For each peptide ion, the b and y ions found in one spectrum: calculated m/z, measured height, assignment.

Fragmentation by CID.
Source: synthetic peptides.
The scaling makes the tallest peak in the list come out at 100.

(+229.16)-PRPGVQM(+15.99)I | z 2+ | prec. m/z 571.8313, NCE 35
1) productMz:432.766 y:50 ann:b6++
2) productMz:483.324 y:100 ann:b2
3) productMz:506.264 y:50 ann:y4
4) productMz:563.286 y:33 ann:y5
5) productMz:864.525 y:17 ann:b6

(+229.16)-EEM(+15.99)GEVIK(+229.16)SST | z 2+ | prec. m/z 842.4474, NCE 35
1) productMz:359.213 y:25 ann:b1
2) productMz:488.255 y:50 ann:b2
3) productMz:651.387 y:50 ann:y4
4) productMz:695.886 y:100 ann:b8++
5) productMz:739.402 y:50 ann:b9++
6) productMz:764.472 y:75 ann:y5
7) productMz:782.918 y:75 ann:b10++
8) productMz:821.355 y:25 ann:b5
9) productMz:863.540 y:50 ann:y6
10) productMz:1049.604 y:25 ann:y8

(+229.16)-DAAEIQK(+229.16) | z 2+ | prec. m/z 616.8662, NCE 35
1) productMz:345.197 y:78 ann:b1
2) productMz:373.734 y:2 ann:y4++
3) productMz:376.276 y:80 ann:y1
4) productMz:409.253 y:1 ann:y5++
5) productMz:416.234 y:62 ann:b2
6) productMz:444.771 y:3 ann:y6++
7) productMz:487.271 y:100 ann:b3
8) productMz:504.334 y:71 ann:y2
9) productMz:729.398 y:61 ann:b5
10) productMz:746.461 y:50 ann:y4
11) productMz:817.498 y:56 ann:y5
12) productMz:857.457 y:48 ann:b6
13) productMz:888.535 y:69 ann:y6

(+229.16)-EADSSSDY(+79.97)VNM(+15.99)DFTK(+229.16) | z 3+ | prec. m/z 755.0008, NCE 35
1) productMz:312.700 y:3 ann:y3++
2) productMz:359.213 y:10 ann:b1
3) productMz:376.276 y:100 ann:y1
4) productMz:430.250 y:5 ann:b2
5) productMz:443.731 y:15 ann:y5++
6) productMz:477.323 y:60 ann:y2
7) productMz:500.752 y:27 ann:y6++
8) productMz:545.277 y:18 ann:b3
9) productMz:550.286 y:7 ann:y7++
10) productMz:624.392 y:23 ann:y3
11) productMz:632.309 y:24 ann:b4
12) productMz:671.801 y:8 ann:y8++
13) productMz:719.341 y:72 ann:b5
14) productMz:729.315 y:35 ann:y9++
15) productMz:739.419 y:53 ann:y4
16) productMz:772.831 y:2 ann:y10++
17) productMz:806.373 y:7 ann:b6
18) productMz:816.347 y:5 ann:y11++
19) productMz:859.863 y:4 ann:y12++
20) productMz:886.454 y:8 ann:y5
21) productMz:917.376 y:5 ann:y13++
22) productMz:921.400 y:11 ann:b7
23) productMz:1000.497 y:15 ann:y6
24) productMz:1099.566 y:1 ann:y7
25) productMz:1164.430 y:22 ann:b8
26) productMz:1263.498 y:25 ann:b9
27) productMz:1377.541 y:6 ann:b10

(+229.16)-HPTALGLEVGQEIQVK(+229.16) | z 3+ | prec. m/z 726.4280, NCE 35
1) productMz:302.205 y:1 ann:y3++
2) productMz:367.229 y:3 ann:b1
3) productMz:375.229 y:3 ann:b5++
4) productMz:376.276 y:45 ann:y1
5) productMz:403.740 y:2 ann:b6++
6) productMz:460.282 y:4 ann:b7++
7) productMz:464.282 y:1 ann:b2
8) productMz:475.344 y:28 ann:y2
9) productMz:487.298 y:2 ann:y6++
10) productMz:515.808 y:4 ann:y7++
11) productMz:524.803 y:21 ann:b8++
12) productMz:565.330 y:4 ann:b3
13) productMz:574.337 y:12 ann:b9++
14) productMz:602.848 y:5 ann:b10++
15) productMz:603.403 y:46 ann:y3
16) productMz:629.864 y:2 ann:y9++
17) productMz:636.367 y:3 ann:b4
18) productMz:666.877 y:21 ann:b11++
19) productMz:686.406 y:6 ann:y10++
20) productMz:714.917 y:5 ann:y11++
21) productMz:716.487 y:20 ann:y4
22) productMz:731.399 y:24 ann:b12++
23) productMz:749.451 y:6 ann:b5
24) productMz:771.459 y:3 ann:y12++
25) productMz:787.941 y:53 ann:b13++
26) productMz:806.472 y:4 ann:b6
27) productMz:845.529 y:9 ann:y5
28) productMz:851.970 y:34 ann:b14++
29) productMz:857.501 y:2 ann:y14++
30) productMz:901.504 y:100 ann:b15++
31) productMz:906.027 y:3 ann:y15++
32) productMz:919.556 y:6 ann:b7
33) productMz:973.588 y:2 ann:y6
34) productMz:1030.609 y:6 ann:y7
35) productMz:1048.599 y:8 ann:b8
36) productMz:1129.678 y:1 ann:y8
37) productMz:1147.667 y:7 ann:b9
38) productMz:1204.689 y:3 ann:b10
39) productMz:1332.747 y:1 ann:b11

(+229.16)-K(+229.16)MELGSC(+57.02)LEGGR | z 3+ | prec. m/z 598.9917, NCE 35
1) productMz:175.119 y:3 ann:y1
2) productMz:289.162 y:34 ann:y3
3) productMz:294.218 y:11 ann:b1++
4) productMz:346.163 y:9 ann:y6++
5) productMz:359.738 y:11 ann:b2++
6) productMz:418.204 y:7 ann:y4
7) productMz:424.259 y:56 ann:b3++
8) productMz:480.801 y:27 ann:b4++
9) productMz:509.312 y:10 ann:b5++
10) productMz:531.289 y:7 ann:y5
11) productMz:539.253 y:7 ann:y10++
12) productMz:552.828 y:9 ann:b6++
13) productMz:587.428 y:23 ann:b1
14) productMz:632.843 y:50 ann:b7++
15) productMz:689.385 y:39 ann:b8++
16) productMz:691.319 y:11 ann:y6
17) productMz:718.469 y:3 ann:b2
18) productMz:753.907 y:100 ann:b9++
19) productMz:778.351 y:7 ann:y7
20) productMz:782.417 y:20 ann:b10++
21) productMz:810.928 y:44 ann:b11++
22) productMz:835.373 y:27 ann:y8
23) productMz:847.511 y:3 ann:b3
24) productMz:948.457 y:20 ann:y9
25) productMz:960.595 y:1 ann:b4
26) productMz:1017.617 y:1 ann:b5
27) productMz:1077.499 y:4 ann:y10
28) productMz:1208.540 y:3 ann:y11

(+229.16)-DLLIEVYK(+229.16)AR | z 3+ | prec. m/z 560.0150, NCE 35
1) productMz:175.119 y:6 ann:y1
2) productMz:246.156 y:2 ann:y2
3) productMz:302.211 y:1 ann:y3++
4) productMz:345.197 y:13 ann:b1
5) productMz:383.742 y:7 ann:y4++
6) productMz:433.276 y:100 ann:y5++
7) productMz:458.281 y:13 ann:b2
8) productMz:497.798 y:4 ann:y6++
9) productMz:571.365 y:30 ann:b3
10) productMz:603.414 y:3 ann:y3
11) productMz:610.882 y:11 ann:y8++
12) productMz:667.424 y:38 ann:y9++
13) productMz:684.449 y:21 ann:b4
14) productMz:716.944 y:36 ann:b8++
15) productMz:752.463 y:44 ann:b9++
16) productMz:766.477 y:7 ann:y4
17) productMz:813.492 y:52 ann:b5
18) productMz:865.546 y:3 ann:y5
19) productMz:912.560 y:7 ann:b6
20) productMz:994.588 y:4 ann:y6
21) productMz:1075.624 y:2 ann:b7
22) productMz:1107.672 y:2 ann:y7

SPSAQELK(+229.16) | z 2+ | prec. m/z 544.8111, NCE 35
1) productMz:185.092 y:8 ann:b2
2) productMz:272.124 y:6 ann:b3
3) productMz:343.161 y:11 ann:b4
4) productMz:373.734 y:4 ann:y4++
5) productMz:376.276 y:100 ann:y1
6) productMz:409.253 y:4 ann:y5++
7) productMz:452.769 y:18 ann:y6++
8) productMz:471.220 y:26 ann:b5
9) productMz:489.360 y:92 ann:y2
10) productMz:501.295 y:30 ann:y7++
11) productMz:600.262 y:34 ann:b6
12) productMz:618.402 y:91 ann:y3
13) productMz:713.346 y:18 ann:b7
14) productMz:746.461 y:66 ann:y4
15) productMz:817.498 y:23 ann:y5
16) productMz:904.530 y:15 ann:y6

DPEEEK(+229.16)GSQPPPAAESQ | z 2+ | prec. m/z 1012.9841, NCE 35
1) productMz:471.172 y:1 ann:b4
2) productMz:602.278 y:3 ann:y6
3) productMz:615.296 y:1 ann:b9++
4) productMz:699.331 y:8 ann:y7
5) productMz:712.349 y:3 ann:b11++
6) productMz:713.380 y:1 ann:y12++
7) productMz:777.902 y:4 ann:y13++
8) productMz:796.384 y:100 ann:y8
9) productMz:831.912 y:13 ann:b14++
10) productMz:842.423 y:1 ann:y14++
11) productMz:896.434 y:15 ann:b15++
12) productMz:924.442 y:4 ann:y9
13) productMz:939.950 y:7 ann:b16++
14) productMz:955.471 y:3 ann:y16++
15) productMz:957.473 y:5 ann:b6
16) productMz:1068.496 y:1 ann:y11
17) productMz:1101.526 y:5 ann:b8
18) productMz:1229.585 y:73 ann:b9
19) productMz:1326.637 y:3 ann:b10
20) productMz:1423.690 y:1 ann:b11